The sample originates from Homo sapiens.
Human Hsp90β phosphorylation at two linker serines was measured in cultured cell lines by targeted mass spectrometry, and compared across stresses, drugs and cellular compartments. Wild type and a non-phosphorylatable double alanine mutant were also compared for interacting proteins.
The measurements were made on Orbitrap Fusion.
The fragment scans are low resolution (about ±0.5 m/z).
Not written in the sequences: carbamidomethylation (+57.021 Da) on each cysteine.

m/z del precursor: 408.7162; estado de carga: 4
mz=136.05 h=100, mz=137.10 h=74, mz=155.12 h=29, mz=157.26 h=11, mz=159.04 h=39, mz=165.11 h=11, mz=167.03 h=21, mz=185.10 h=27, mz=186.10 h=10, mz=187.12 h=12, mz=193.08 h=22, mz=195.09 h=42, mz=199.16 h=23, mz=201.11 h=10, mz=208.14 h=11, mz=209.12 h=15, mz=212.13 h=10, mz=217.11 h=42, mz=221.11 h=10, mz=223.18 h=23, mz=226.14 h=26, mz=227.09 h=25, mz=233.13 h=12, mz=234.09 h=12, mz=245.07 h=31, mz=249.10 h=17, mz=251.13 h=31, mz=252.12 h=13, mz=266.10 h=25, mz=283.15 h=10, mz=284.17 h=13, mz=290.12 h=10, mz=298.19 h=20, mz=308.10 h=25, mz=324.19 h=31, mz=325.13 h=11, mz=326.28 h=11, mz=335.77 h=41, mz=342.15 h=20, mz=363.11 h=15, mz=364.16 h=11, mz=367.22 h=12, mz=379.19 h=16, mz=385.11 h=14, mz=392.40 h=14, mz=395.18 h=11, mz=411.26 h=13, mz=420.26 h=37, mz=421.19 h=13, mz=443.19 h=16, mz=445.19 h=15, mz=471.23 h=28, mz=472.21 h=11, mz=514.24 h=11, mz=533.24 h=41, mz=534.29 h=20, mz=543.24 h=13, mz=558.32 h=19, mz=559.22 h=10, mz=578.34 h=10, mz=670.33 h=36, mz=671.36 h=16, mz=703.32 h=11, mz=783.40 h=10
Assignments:
* 155.12 = y1
* 226.14 = y2
* 363.11 = y3
* 420.26 = y4
* 533.24 = y5
* 670.33 = y6
* 783.40 = y7
* 392.40 = y7(2+)
* 245.07 = b2
* 342.15 = b3
* 471.23 = b4
* 208.14 = y2-18
* 209.12 = y2-17
* 324.19 = b3-18
* 217.11 = a2
* 443.19 = a4
* 514.24 = a5
* 136.05 = Imm-Y
* 421.19 = y4+i
* 472.21 = b4+i
* 671.36 = y6+i
ID: FPPEASGYLHIGHAK(+8.01), 99%
Elemental formula: C70[13C]6H110N18[15N]2O20 | Monoisotopic mass: 1630.8347 Da | Precursor mass error: +0.6 ppm | Explained intensity: 41% | Cleavages seen: 10 of 14 | Protein match: Bifunctional glutamate/proline--tRNA ligase (EPRS1, P07814) | Residues: 202-216 | Taxon: Homo sapiens | Observed mass: 1630.836 Da | Order taken from the database: F1-P2, A5-Y8